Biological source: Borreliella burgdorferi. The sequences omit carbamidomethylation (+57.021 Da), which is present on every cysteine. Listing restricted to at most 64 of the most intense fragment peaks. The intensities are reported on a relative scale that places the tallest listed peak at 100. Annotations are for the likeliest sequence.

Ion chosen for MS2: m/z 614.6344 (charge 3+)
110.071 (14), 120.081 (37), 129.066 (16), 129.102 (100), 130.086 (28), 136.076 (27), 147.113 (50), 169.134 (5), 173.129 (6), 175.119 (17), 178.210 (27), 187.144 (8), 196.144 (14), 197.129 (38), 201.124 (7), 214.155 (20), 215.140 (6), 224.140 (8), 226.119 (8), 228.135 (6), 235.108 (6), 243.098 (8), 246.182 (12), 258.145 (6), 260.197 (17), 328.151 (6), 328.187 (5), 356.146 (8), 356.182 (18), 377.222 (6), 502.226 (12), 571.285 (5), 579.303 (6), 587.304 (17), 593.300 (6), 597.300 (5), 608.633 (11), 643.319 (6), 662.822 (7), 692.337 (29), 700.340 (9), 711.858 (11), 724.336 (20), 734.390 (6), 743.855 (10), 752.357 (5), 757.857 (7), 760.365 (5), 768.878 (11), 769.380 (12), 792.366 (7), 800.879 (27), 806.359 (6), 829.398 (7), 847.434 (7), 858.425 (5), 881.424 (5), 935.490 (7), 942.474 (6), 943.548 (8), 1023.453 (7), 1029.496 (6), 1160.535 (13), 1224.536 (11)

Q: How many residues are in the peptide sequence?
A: Residues: 15.

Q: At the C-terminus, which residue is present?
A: Lysine (K).

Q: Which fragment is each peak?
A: 120.081 immonium F | 129.102 y1-H2O | 130.086 y1-NH3 | 147.113 y1 | 214.155 a2 | 224.140 b2-H2O | 246.182 y2 | 377.222 y3 | 593.300 b10-H2O^2 | 608.633 parent-H2O^3 | 643.319 y10^2 | 700.340 y11^2 | 711.858 y12-CH4SO^2 | 724.336 b12-H2O^2 | 743.855 y12^2 | 768.878 y13-CH4SO^2 | 769.380 y13-CH4SO^2 iso1 | 792.366 y13-NH3^2 | 800.879 y13^2

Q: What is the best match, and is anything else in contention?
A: QINSNTLRFEM(+15.99)DMVK
Chance of being right: 95%
Close rivals: QINSNTLRFEMDM(+15.99)VK - 5%
The peaks do not settle the modification site.

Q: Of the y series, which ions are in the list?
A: y1, y2, y3, y10, y11, y12 and y13.

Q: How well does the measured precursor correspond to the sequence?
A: The calculated m/z comes out at 614.6343, for an error of +0.1 ppm.

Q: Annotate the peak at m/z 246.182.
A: The peak at m/z 246.182 comes from y2, that is, the last 2 residues (VK), charge 1+.